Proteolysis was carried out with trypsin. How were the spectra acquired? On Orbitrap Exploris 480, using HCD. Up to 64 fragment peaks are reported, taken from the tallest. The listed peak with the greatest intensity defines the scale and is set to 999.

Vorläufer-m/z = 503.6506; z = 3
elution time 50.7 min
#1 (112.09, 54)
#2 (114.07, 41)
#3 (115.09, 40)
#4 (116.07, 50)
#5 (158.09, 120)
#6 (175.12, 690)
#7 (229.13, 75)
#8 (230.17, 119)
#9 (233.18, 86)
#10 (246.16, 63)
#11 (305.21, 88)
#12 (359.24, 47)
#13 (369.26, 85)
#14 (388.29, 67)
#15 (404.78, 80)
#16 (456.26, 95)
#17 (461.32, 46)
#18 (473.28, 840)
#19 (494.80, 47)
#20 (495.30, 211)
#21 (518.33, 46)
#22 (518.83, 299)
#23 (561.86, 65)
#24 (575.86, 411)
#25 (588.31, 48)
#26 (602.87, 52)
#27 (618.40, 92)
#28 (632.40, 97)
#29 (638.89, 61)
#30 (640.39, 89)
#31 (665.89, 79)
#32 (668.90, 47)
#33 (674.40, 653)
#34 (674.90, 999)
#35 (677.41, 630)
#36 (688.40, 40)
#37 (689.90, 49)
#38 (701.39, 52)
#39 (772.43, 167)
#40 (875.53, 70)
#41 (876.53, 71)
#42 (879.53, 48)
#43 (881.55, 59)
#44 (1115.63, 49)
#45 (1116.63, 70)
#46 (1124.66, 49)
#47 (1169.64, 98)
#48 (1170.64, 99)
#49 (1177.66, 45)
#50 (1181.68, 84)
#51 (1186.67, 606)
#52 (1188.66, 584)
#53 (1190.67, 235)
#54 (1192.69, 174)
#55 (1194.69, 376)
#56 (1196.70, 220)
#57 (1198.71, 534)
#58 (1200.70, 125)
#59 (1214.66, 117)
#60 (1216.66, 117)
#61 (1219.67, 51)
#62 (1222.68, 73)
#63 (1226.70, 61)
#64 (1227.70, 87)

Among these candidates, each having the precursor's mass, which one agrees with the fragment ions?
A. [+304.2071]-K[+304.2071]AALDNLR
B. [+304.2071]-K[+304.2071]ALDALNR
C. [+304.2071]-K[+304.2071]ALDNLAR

Selected: C, [+304.2071]-K[+304.2071]ALDNLAR. Match counts for b and y ions: 5 for A, 9 for B and 13 for C.

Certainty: 99%
Peak labels:
| m/z | ion |
|---|---|
| 175.12 | y1 |
| 246.16 | y2 |
| 359.24 | y3 |
| 473.28 | y4 |
| 588.31 | y5 |
| 701.39 | y6 |
| 772.43 | y7 |
| 369.26 | b1++ |
| 404.78 | b2++ |
| 461.32 | b3++ |
| 518.83 | b4++ |
| 575.86 | b5++ |
| 632.40 | b6++ |
| 158.09 | y1-NH3 |
| 229.13 | y2-NH3 |
| 456.26 | y4-NH3 |
| 112.09 | imm R-NH3 |
| 305.21 | intact tag |